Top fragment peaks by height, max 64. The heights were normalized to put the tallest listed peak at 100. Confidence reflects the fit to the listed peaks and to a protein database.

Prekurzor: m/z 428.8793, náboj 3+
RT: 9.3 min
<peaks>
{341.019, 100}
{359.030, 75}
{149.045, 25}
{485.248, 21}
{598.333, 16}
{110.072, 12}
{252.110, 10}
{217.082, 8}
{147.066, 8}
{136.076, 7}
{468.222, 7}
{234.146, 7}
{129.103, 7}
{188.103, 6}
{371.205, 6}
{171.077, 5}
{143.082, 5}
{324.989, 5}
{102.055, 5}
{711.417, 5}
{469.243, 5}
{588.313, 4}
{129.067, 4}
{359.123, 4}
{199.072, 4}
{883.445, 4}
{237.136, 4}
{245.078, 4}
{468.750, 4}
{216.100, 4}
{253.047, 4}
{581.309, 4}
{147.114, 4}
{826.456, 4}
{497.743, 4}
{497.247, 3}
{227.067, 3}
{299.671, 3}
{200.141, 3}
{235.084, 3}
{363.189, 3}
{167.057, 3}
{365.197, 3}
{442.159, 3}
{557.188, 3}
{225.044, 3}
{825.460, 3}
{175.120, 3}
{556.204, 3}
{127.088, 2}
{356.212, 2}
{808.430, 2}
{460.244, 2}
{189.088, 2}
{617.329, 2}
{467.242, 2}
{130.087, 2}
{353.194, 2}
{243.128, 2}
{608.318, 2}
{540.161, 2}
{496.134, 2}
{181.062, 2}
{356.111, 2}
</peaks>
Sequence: NTDENLINHSK
Confidence: secure
Mods: none; Formula: C52H85N17O21; Precursor mass error: +4.3 ppm; Explained intensity: 31%; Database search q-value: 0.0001; Species: Saccharomyces cerevisiae; Measured neutral mass: 1283.616 Da; Residues whose order the peaks leave open: N1-T2, D3-E4
Fragment annotation: [(102.055, "imm(E)"), (110.072, "imm(H)"), (129.103, "y1-H2O"), (130.087, "y1-NH3"), (147.114, "y1"), (188.103, "a2"), (199.072, "b2-NH3"), (216.100, "b2"), (234.146, "y2"), (243.128, "y4^2"), (299.671, "y5^2"), (353.194, "y3-H2O"), (356.212, "y6^2"), (359.123, "int(DEN)"), (365.197, "int(INH)"), (371.205, "y3"), (442.159, "b4-H2O"), (467.242, "y4-H2O"), (468.222, "y4-NH3"), (468.750, "y8-H2O^2"), (469.243, "y8-NH3^2"), (485.248, "y4"), (556.204, "b5-H2O"), (557.188, "b5-NH3"), (581.309, "y5-NH3"), (598.333, "y5"), (711.417, "y6"), (808.430, "y7-NH3"), (825.460, "y7")]

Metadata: The biological material was derived from Saccharomyces cerevisiae. Conditions of this sample: material: mitochondria; genotype: fmp40 deletion; method: Orbitrap Exploris 480, DDA positive mode. Enzyme used for proteolysis: trypsin. The technique used to fragment the peptides was HCD.